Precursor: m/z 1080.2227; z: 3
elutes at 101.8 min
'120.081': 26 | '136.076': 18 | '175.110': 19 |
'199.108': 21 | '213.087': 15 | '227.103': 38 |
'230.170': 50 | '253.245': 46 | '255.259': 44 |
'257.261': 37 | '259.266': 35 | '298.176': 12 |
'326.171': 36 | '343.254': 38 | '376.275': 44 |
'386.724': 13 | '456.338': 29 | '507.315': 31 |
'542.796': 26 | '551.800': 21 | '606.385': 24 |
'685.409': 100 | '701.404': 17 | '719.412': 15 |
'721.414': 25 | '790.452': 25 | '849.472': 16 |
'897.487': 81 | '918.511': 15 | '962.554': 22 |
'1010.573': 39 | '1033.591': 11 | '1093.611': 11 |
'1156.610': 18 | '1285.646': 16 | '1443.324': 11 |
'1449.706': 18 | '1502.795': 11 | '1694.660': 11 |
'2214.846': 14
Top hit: (+229.16)-ILNDPDLMTAFSDPEVM(+15.99)AALQDVMK(+229.16) - 0.55; or (+229.16)-ILNDPDLM(+15.99)TAFSDPEVMAALQDVMK(+229.16) - 0.45
Peaks accounted for (best match): 120.081 -> imm F, 199.108 -> internal PE-CO, 213.087 -> internal DP, 227.103 -> internal PE, 230.170 -> intact tag, 326.171 -> internal PDL, 343.254 -> b1, 376.275 -> y1, 456.338 -> b2, 507.315 -> y2, 606.385 -> y3, 685.409 -> b4, 721.414 -> y4, 849.472 -> y5, 897.487 -> b6, 962.554 -> y6, 1010.573 -> b7, 1033.591 -> y7

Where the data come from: Sample source (organism): Lathyrus oleraceus subsp. oleraceus. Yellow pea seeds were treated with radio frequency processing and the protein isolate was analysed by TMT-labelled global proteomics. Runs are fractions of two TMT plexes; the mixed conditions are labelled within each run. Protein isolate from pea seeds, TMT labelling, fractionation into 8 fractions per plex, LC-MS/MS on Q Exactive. The sample: material: seed protein isolate. The sample was digested using trypsin. Acquisition was done on Q Exactive.